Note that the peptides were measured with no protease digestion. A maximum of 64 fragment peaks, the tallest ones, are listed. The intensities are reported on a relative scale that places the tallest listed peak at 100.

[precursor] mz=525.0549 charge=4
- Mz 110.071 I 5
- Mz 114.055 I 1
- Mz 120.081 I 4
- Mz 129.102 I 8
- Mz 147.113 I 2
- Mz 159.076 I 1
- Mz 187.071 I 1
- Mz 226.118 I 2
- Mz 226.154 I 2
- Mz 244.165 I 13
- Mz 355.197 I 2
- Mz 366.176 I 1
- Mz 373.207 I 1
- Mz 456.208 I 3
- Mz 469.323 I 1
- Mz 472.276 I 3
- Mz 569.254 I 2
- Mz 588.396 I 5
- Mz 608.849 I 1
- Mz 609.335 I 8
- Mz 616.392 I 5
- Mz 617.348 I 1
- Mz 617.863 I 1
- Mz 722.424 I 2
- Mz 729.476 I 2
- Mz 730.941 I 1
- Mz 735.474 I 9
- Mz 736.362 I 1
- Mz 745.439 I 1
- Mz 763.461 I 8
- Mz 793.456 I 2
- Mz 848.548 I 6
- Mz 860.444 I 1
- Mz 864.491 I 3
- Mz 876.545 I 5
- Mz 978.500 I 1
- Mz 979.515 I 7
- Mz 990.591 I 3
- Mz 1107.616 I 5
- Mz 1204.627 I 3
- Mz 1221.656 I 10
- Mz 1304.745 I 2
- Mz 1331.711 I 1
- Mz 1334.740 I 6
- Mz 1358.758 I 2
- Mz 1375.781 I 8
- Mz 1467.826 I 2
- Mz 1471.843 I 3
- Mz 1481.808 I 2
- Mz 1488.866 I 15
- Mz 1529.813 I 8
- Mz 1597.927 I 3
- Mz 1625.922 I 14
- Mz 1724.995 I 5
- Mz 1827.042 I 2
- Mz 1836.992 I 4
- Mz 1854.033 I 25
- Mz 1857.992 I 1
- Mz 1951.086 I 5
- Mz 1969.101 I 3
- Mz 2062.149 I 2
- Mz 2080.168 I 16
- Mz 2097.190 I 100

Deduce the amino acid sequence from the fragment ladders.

The neutral mass is 2096.190 Da for the 4+ precursor at m/z 525.0549.

Stepping through the y ions from the C-terminus, beginning from water plus a proton (19.018):
y1 147.113: +128.095 = K
y2 244.165: +97.052 = P
y3 373.207: +129.042 = E
y4 472.276: +99.069 = V
y5 609.335: +137.059 = H
y6 722.424: +113.089 = L/I
y7 793.456: +71.032 = A
y8 864.491: +71.035 = A
y9 979.515: +115.024 = D
y10 1107.616: +128.101 = K
y11 1221.656: +114.040 = N
y12 1334.740: +113.084 = L/I
y13 1481.808: +147.068 = F
y 1969.101: +487.293 = a gap, left open
Delta (MH+ - last y): 128.10 = K

b series, read from the N-terminus, starting from a proton (1.007):
b 469.323: +468.316 = a gap, left open
b 616.392: +147.069 = F
b 763.461: +147.069 = F
b 876.545: +113.084 = L/I
b 990.591: +114.046 = N
b 1304.745: +314.154 = a gap, perhaps Q + W
b 1375.781: +71.036 = A
b 1488.866: +113.085 = L/I
b 1625.922: +137.056 = H
b 1724.995: +99.073 = V
b 1854.033: +129.038 = E
b 1951.086: +97.053 = P
From the last b ion to the whole peptide (MH+, less water): 128.10 = K

Across the two ladders, b 469.323 to the complement of y 1969.101: 340.22 = a gap, left open

Sequence with mass gaps: K<gap 340.22>FFLNKDAALHVEPK. Leu and Ile weigh the same, so both are written L.

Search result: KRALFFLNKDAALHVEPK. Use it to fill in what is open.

RAL weighs 340.222, for the gap of 340.22.
The peptide's calculated mass is 2096.189 Da.

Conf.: near certain
Explained peaks: y1 at 147.113 | y2 at 244.165 | y3 at 373.207 | y4 at 472.276 | y5 at 609.335 | y6 at 722.424 | y7 at 793.456 | y8 at 864.491 | y9 at 979.515 | y10 at 1107.616 | y11 at 1221.656 | y12 at 1334.740 | y13 at 1481.808 | y17 at 1969.101 | b4 at 469.323 | b5 at 616.392 | b6 at 763.461 | b7 at 876.545 | b8 at 990.591 | b11 at 1304.745 | b12 at 1375.781 | b13 at 1488.866 | b14 at 1625.922 | b15 at 1724.995 | b16 at 1854.033 | b17 at 1951.086 | y1-18 at 129.102 | y2-18 at 226.154 | y3-18 at 355.197 | y11-17 at 1204.627 | b10-17^2+ at 608.849 | b12-17 at 1358.758 | b13-17 at 1471.843 | b16-17 at 1836.992 | a5 at 588.396 | a7 at 848.548 | a14 at 1597.927 | precursor at 2097.190 | internal-DA-28 at 159.076 | internal-DA at 187.071 | internal-HVE at 366.176 | imm H at 110.071 | imm F at 120.081